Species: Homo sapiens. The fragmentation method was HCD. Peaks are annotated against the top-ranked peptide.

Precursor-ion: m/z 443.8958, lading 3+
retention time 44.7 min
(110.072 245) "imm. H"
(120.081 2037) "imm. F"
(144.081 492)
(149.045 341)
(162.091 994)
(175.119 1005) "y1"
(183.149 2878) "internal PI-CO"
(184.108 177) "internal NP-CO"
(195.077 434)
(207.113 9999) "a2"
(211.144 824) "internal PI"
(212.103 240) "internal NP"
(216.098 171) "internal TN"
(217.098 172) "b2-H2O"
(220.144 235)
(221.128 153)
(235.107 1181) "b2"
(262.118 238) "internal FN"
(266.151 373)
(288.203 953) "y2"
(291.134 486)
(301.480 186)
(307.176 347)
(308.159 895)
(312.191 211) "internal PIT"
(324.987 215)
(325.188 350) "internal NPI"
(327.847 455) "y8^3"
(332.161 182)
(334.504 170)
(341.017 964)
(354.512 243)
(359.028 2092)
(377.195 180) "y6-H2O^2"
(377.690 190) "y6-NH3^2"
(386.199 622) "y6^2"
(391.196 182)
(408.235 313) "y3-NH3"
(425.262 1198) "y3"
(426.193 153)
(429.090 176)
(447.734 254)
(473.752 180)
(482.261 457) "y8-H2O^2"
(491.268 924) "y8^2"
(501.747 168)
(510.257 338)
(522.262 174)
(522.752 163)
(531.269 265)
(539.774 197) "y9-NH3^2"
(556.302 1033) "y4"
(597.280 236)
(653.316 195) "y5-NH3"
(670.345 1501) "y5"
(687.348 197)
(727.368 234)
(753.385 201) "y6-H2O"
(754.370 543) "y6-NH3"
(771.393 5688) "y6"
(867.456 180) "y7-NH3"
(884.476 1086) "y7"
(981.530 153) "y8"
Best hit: SFNPITNMHLR
Chance of being right: 0.99
Not ruled out: none
Modifications: none; Monoisotopic mass: 1328.6659 Da; Precursor mass error: -0.3 ppm